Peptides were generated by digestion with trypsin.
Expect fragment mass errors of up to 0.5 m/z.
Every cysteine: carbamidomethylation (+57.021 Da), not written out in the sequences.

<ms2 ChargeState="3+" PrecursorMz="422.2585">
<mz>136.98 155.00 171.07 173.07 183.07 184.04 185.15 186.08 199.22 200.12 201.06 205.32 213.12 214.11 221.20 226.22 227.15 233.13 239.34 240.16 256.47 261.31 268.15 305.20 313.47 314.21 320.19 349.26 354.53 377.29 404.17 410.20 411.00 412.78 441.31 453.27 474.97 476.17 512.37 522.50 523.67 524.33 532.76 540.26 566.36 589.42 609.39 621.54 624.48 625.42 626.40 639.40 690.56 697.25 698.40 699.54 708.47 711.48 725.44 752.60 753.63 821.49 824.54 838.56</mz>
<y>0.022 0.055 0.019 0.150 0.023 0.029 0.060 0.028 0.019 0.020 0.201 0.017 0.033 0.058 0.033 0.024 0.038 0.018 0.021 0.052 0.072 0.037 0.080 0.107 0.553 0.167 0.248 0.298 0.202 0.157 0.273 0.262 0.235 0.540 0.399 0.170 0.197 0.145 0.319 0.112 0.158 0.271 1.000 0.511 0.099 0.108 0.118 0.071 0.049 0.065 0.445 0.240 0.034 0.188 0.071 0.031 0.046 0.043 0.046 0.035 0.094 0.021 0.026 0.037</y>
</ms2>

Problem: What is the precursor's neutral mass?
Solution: Multiplying (m/z − 1.00728) by 3 gives a neutral mass of 1263.754 Da.

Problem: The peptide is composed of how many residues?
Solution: The peptide has 11 residues.

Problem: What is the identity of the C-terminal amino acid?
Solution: Arginine (R).

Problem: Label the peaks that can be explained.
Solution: 185.15: y1 +R(+10.01), 441.31: y3 +QQ, 221.20: y3 2+, 512.37: y4 +A, 626.40: y5 +N, 725.44: y6 +V, 838.56: y7 +L, 532.76: y9 2+ +LI, 201.06: b2 +TV, 314.21: b3 +L, 540.26: b5 +IL, 639.40: b6 +V, 320.19: b6 2+, 753.63: b7 +N, 377.29: b7 2+, 824.54: b8 +A, 412.78: b8 2+, 183.07: b2-H2O, 173.07: a2, 313.47: y5 2+ or y2

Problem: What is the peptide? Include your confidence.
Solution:
- TVLILVNAQQR(+10.01) (very high)